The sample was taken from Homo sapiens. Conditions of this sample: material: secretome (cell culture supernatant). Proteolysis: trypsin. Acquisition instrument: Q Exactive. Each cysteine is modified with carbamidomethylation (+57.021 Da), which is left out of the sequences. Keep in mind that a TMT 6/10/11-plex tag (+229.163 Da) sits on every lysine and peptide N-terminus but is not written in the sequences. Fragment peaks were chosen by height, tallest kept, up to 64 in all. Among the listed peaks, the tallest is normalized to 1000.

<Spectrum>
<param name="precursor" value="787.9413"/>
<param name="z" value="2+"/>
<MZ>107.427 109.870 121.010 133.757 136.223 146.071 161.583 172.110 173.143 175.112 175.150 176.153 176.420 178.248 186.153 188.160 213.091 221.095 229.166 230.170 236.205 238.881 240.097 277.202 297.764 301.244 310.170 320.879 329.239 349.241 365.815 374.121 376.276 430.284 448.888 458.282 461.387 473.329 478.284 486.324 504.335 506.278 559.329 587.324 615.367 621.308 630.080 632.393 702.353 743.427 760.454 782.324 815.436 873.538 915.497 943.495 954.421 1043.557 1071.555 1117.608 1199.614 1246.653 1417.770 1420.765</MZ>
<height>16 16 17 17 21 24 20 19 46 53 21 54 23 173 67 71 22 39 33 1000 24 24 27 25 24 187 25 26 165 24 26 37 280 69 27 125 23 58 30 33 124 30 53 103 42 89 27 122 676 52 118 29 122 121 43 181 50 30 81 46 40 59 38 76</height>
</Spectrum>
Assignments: 376.276 (y1 +K), 504.335 (y2 +Q), 632.393 (y3 +Q), 760.454 (y4 +Q), 873.538 (y5 +I), 1117.608 (y7 +ED), 1246.653 (y8 +E), 329.239 (b1 +V), 458.282 (b2 +E), 587.324 (b3 +E), 702.353 (b4 +D), 815.436 (b5 +I), 943.495 (b6 +Q), 1071.555 (b7 +Q), 1199.614 (b8 +Q), 486.324 (y2-H2O), 615.367 (y3-NH3), 743.427 (y4-NH3), 301.244 (a1), 430.284 (a2), 559.329 (a3), 915.497 (a6), 1043.557 (a7), 374.121 (internal EED), 230.170 (intact tag)
What it could be:
- VEEDIQQQK | very strong
Formula: C62[13C]8H117N15[15N]2O23; Intensity explained: 73%; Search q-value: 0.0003; Source protein: Desmoplakin (DSP, P15924); Protein positions: 1426-1434